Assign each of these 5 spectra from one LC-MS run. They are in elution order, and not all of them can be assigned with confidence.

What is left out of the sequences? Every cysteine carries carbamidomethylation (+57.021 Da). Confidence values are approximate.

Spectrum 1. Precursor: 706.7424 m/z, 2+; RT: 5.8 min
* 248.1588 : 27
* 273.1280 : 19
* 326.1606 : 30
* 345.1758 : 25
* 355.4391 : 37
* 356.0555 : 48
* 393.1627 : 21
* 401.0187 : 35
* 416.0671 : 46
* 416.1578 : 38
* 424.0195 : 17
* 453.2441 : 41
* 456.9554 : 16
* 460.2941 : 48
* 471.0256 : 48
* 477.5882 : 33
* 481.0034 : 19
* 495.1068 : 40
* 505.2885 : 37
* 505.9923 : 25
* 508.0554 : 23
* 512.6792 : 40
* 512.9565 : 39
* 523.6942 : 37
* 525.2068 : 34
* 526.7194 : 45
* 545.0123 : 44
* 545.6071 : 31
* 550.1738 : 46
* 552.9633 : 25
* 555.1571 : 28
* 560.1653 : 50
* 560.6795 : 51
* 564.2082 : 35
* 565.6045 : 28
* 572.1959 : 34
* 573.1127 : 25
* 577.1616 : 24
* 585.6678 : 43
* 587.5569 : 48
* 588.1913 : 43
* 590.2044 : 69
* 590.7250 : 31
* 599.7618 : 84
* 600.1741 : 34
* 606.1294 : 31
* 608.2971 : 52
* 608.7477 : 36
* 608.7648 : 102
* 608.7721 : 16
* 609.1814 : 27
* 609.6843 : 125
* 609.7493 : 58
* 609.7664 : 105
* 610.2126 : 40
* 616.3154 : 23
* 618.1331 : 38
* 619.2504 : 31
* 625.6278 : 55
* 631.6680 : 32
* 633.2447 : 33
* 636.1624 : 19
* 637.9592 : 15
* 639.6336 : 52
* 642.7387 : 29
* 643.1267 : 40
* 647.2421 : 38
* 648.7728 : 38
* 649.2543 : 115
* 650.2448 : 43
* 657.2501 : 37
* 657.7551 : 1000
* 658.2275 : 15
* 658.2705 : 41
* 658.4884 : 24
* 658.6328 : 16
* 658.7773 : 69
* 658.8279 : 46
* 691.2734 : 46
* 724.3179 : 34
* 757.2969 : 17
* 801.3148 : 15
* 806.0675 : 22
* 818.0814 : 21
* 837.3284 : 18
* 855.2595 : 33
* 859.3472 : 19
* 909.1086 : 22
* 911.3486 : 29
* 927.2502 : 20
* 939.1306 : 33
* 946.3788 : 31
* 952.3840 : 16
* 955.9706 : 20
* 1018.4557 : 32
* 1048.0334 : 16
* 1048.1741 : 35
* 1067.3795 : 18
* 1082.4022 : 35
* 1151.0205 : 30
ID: YS(ph)HSGSSS(ph)PDTK
P(correct): 25%
Not ruled out: YSHS(ph)GSSS(ph)PDTK - 15%; Y(ph)SHSGSSS(ph)PDTK - 10%; YS(ph)HSGSS(ph)SPDTK - 5%
Identified fragments (first sequence):
248.1588,y2
345.1758,y3-H2O
555.1571,b4
610.2126,y5-NH3
657.7551,prec-H3PO4^2
801.3148,y7
855.2595,b8-H3PO4
1082.4022,y10

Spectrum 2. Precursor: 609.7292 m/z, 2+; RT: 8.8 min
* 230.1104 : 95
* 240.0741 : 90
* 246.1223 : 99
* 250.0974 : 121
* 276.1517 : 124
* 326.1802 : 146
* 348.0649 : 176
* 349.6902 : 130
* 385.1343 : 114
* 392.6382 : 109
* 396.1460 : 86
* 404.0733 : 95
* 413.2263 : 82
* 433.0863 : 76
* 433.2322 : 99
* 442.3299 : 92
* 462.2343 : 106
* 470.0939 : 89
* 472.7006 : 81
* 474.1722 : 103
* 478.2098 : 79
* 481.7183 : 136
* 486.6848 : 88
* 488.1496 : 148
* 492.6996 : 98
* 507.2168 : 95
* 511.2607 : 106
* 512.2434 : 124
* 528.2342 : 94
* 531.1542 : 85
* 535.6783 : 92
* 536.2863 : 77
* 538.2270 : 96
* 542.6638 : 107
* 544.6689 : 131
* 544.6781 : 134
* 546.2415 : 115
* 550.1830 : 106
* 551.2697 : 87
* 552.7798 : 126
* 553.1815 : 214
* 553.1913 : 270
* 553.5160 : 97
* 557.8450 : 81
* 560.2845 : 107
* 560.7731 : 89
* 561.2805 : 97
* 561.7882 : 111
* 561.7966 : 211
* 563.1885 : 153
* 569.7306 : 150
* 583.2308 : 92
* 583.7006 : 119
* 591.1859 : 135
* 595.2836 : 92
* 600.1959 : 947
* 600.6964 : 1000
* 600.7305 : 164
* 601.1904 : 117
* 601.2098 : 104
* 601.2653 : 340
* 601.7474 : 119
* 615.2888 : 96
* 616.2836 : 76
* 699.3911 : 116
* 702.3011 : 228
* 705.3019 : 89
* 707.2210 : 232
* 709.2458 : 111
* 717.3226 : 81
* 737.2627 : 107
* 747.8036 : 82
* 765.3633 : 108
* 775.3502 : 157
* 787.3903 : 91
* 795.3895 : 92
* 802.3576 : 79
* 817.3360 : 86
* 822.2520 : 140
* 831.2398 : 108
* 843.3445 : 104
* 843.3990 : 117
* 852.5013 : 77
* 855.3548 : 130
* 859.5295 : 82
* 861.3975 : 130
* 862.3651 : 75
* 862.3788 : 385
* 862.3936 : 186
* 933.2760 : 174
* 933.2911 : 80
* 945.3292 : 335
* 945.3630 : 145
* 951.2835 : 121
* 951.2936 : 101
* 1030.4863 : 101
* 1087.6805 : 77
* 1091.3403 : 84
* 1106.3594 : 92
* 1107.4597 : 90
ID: LCY(ph)SSDHEK
P(correct): 90%
Not ruled out: -
Error: +1.2 ppm
Cleavages seen: 5 of 8
Identified fragments:
246.1223,a2
276.1517,y2
528.2342,y4
544.6689,y8-NH3^2
553.1913,y8^2
600.7305,prec-H2O^2
601.2098,prec-NH3^2
702.3011,y6
945.3292,y7

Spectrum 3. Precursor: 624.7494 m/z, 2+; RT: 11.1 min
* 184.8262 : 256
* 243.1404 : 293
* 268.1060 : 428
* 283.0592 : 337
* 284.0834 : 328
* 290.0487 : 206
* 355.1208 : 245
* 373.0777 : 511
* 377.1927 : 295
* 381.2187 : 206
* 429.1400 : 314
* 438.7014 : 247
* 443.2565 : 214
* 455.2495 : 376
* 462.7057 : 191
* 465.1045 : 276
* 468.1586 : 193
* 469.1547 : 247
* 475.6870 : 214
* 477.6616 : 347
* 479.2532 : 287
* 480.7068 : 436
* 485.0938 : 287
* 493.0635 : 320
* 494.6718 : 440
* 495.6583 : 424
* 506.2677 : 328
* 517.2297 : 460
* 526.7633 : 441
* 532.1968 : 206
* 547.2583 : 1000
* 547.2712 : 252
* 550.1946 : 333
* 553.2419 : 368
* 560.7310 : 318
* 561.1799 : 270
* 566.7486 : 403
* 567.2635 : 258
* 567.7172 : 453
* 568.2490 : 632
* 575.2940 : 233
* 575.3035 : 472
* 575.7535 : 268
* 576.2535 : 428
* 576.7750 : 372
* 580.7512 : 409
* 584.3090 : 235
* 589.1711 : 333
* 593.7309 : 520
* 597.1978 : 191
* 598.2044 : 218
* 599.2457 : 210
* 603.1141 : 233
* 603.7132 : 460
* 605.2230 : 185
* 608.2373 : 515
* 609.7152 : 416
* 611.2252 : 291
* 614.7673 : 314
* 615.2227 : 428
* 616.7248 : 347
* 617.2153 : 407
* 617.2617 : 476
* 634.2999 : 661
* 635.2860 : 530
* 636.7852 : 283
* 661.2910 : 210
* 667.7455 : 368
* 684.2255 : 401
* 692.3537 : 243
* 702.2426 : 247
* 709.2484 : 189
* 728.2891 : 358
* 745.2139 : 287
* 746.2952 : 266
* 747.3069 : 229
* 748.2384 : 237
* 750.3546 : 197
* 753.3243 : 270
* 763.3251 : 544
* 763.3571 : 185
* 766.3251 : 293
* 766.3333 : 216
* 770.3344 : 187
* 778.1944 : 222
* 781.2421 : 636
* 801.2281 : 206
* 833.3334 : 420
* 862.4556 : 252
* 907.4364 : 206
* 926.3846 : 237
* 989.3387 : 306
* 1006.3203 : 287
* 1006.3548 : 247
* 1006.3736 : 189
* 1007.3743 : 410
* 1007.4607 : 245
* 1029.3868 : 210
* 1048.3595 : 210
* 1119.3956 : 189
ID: ELY(ph)ESNGSNR
P(correct): 90%
Not ruled out: -
Error: +1.8 ppm
Cleavages seen: 4 of 9
Identified fragments:
468.1586,b3-H2O
494.6718,y8-H2O^2
547.2583,y5
575.7535,prec-H3PO4^2
597.1978,b4-H2O
617.2617,y6-NH3
634.2999,y6
684.2255,b5-H2O
702.2426,b5
746.2952,y7-NH3
763.3251,y7
989.3387,y8-NH3
1006.3548,y8

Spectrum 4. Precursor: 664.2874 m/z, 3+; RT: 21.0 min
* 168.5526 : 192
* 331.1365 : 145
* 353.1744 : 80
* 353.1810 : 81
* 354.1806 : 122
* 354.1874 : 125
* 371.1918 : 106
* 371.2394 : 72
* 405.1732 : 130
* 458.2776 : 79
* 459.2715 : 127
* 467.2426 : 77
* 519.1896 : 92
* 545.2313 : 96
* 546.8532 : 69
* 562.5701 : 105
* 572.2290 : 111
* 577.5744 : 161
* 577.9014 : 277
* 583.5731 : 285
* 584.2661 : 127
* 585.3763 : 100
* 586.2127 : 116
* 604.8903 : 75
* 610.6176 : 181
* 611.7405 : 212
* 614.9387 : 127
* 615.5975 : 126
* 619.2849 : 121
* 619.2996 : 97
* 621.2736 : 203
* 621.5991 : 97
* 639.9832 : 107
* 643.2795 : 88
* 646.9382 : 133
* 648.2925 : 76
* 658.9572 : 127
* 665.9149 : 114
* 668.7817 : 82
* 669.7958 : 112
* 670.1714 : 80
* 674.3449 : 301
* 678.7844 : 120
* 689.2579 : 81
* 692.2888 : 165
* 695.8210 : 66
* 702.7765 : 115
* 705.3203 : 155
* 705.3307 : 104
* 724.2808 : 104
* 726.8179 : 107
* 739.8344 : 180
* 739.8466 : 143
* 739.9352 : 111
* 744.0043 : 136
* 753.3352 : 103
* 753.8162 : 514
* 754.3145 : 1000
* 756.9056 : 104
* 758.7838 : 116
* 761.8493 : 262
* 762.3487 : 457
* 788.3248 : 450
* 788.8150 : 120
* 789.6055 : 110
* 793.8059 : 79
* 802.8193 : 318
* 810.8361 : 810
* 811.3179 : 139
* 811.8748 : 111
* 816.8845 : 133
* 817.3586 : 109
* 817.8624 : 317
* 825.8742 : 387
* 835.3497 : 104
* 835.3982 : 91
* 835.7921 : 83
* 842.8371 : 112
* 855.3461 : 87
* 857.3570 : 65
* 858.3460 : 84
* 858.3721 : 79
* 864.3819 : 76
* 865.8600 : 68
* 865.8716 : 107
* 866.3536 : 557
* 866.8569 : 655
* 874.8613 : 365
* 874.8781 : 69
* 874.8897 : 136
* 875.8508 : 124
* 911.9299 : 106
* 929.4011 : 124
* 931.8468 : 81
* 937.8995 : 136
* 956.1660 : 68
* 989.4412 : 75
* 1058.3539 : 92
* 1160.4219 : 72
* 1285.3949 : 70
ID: EIQNGNLHES(ph)DSESVPR
P(correct): 70%
Not ruled out: EIQNGNLHESDS(ph)ESVPR - 25%
Identified fragments (first sequence):
353.1810,b3-H2O
371.1918,b3
371.2394,y3
458.2776,y4
611.7405,y10^2
619.2996,y11-H3PO4^2
621.2736,y16^3
674.3449,y6
702.7765,b12^2
753.8162,y13^2
758.7838,b13-NH3^2
761.8493,y14-H3PO4^2
762.3487,y14-H3PO4^2 M+1
810.8361,y14^2
825.8742,y15-H3PO4^2
865.8600,y15-H2O^2
866.3536,y15-NH3^2
866.8569,y15-NH3^2 M+1
874.8613,y15^2

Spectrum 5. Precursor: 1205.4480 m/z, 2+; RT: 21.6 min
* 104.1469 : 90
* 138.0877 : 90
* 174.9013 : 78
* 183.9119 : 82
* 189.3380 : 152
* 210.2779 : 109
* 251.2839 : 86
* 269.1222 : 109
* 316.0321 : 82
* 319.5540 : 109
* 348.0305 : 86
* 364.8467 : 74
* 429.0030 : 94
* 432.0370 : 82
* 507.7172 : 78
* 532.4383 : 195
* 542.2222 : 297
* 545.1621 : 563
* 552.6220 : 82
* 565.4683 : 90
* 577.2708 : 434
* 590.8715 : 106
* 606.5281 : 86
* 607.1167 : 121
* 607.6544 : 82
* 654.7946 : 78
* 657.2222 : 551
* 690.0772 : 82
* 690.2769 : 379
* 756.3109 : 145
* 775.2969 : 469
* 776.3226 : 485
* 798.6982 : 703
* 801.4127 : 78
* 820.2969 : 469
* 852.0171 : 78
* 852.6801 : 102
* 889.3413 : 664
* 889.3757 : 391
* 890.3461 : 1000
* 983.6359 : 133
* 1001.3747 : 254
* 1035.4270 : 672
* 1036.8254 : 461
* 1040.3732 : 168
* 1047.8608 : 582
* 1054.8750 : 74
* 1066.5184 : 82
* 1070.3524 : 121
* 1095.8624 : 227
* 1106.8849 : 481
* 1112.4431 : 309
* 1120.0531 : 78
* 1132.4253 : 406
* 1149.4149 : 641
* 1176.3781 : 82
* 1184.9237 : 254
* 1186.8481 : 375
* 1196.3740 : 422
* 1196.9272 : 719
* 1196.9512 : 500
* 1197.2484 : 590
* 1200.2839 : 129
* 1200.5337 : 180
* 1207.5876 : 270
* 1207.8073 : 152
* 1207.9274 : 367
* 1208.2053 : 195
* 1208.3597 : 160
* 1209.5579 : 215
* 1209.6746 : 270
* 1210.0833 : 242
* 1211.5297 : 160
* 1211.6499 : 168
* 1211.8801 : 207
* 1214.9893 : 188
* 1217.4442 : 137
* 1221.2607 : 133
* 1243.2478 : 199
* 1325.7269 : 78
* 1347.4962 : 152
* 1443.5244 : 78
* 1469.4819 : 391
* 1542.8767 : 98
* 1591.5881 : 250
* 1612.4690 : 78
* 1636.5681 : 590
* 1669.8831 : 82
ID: SIDDEDVDENEDDVY(ph)GNSSGR
P(correct): 90%
Not ruled out: -
Error: +2.0 ppm
Cleavages seen: 7 of 20
Identified fragments:
577.2708,y6
756.3109,b7-H2O
820.2969,y7
889.3413,b8
1047.8608,y18^2
1132.4253,b10
1149.4149,y10
1196.9272,prec-NH3^2
1636.5681,y14

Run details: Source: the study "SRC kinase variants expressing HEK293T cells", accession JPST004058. The sample was sourced from Homo sapiens. The sample: strain: HEK293T; material: cell lysate; extract: TiO2 phosphopeptide enrichment. The digest was prepared with trypsin.